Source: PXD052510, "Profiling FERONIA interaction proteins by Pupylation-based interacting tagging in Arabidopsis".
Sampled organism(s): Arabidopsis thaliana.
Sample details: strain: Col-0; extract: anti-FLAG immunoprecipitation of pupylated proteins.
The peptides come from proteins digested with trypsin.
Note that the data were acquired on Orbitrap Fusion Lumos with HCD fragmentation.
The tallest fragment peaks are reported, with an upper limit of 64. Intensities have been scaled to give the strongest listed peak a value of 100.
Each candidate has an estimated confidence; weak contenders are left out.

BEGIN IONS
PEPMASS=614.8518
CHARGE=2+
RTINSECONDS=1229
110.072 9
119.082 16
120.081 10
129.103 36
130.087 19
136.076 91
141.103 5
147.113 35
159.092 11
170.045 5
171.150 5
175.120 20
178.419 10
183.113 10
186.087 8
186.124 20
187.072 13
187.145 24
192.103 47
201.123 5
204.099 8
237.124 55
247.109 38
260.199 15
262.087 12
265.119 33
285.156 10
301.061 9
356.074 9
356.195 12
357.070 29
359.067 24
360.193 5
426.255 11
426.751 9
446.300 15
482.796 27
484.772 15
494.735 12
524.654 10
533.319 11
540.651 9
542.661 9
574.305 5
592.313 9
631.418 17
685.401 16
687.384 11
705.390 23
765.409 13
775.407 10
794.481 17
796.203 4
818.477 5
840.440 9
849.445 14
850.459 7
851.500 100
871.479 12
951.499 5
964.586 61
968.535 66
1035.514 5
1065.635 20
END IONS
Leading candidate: YTLGYK[+57.0215]SVLK, 90%
Mods: carbamidomethylation on K6; Theoretical neutral mass: 1227.6863 Da; Mass error: +2.2 ppm; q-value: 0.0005; Measured neutral mass: 1227.689 Da
Annotation: 129.10 is y_1-H2O+; 130.09 is y_1-NH3+; 136.08 is imm Y; 147.11 is y_1+; 237.12 is a_2+; 247.11 is b_2-H2O+; 260.20 is y_2+; 265.12 is b_2+; 360.19 is b_3-H2O+; 426.26 is y_7++; 446.30 is y_4+; 482.80 is y_8++; 533.32 is y_9++; 631.42 is y_5+; 794.48 is y_6+; 851.50 is y_7+; 951.50 is b_8-H2O+; 964.59 is y_8+; 1065.64 is y_9+